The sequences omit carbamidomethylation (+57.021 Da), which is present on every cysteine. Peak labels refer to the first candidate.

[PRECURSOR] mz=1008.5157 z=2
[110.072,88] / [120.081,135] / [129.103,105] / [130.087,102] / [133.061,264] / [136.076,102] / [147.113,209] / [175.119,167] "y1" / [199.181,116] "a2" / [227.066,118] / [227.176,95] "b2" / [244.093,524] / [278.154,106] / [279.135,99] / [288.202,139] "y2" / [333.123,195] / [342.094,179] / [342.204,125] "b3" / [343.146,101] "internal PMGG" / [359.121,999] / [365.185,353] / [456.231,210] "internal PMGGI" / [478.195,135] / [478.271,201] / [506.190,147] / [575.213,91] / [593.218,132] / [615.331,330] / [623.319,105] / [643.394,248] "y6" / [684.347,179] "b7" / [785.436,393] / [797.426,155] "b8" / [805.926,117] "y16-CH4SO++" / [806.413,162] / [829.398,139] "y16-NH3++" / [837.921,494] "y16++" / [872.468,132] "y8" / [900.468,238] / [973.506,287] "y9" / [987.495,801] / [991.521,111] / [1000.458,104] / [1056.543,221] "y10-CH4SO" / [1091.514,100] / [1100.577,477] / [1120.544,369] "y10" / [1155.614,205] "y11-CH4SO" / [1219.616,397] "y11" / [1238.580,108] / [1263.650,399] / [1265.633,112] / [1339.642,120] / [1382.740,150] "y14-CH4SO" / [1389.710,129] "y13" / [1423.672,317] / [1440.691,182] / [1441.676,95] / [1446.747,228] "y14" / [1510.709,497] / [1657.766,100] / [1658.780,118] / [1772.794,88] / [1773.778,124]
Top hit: LLDPMGGIVM(ox)TNDGNAILR
Certainty: 0.99
Runners-up: none in contention
Intensity explained: 32%; Backbone bonds with an ion: 12 of 18; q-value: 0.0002; Precursor neutral mass: 2015.017 Da

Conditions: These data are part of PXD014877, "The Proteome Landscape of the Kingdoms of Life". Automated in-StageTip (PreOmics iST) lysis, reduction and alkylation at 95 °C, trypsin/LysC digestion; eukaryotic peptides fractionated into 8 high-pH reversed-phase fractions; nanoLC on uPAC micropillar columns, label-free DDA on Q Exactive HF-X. Proteins were cut into peptides with trypsin. Fragmentation mode: HCD.